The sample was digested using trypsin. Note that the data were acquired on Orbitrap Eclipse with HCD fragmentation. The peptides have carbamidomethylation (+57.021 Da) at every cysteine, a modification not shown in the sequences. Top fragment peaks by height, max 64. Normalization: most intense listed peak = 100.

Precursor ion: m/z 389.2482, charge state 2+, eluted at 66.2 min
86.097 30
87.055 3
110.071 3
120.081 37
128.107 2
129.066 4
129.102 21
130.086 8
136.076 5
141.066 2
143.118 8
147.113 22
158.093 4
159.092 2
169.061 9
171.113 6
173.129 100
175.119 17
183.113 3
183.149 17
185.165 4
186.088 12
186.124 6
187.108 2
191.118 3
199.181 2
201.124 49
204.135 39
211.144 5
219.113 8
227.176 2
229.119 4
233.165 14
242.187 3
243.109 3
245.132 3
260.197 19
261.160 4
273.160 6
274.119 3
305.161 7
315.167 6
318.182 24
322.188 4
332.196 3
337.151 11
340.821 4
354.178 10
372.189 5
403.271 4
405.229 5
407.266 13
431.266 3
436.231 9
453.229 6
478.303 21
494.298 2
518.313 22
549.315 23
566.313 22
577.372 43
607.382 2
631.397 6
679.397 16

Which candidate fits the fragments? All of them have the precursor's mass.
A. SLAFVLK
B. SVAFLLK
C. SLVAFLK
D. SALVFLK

Candidate C: SLVAFLK. How many b and y ions does each candidate match? 4 for A, 3 for B, 6 for C and 3 for D.

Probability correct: 99%
Fragment assignments: 86.097 -> imm(L/I), 120.081 -> imm(F), 129.102 -> y1-H2O, 130.086 -> y1-NH3, 143.118 -> internal-VA-CO, 147.113 -> y1, 171.113 -> internal-VA, 173.129 -> a2, 183.113 -> b2-H2O, 191.118 -> internal-AF-CO, 201.124 -> b2, 219.113 -> internal-AF, 233.165 -> internal-FL-CO, 242.187 -> y2-H2O, 260.197 -> y2, 261.160 -> internal-FL, 318.182 -> internal-VAF, 332.196 -> internal-AFL, 407.266 -> y3, 431.266 -> internal-LVAF, 478.303 -> y4, 577.372 -> y5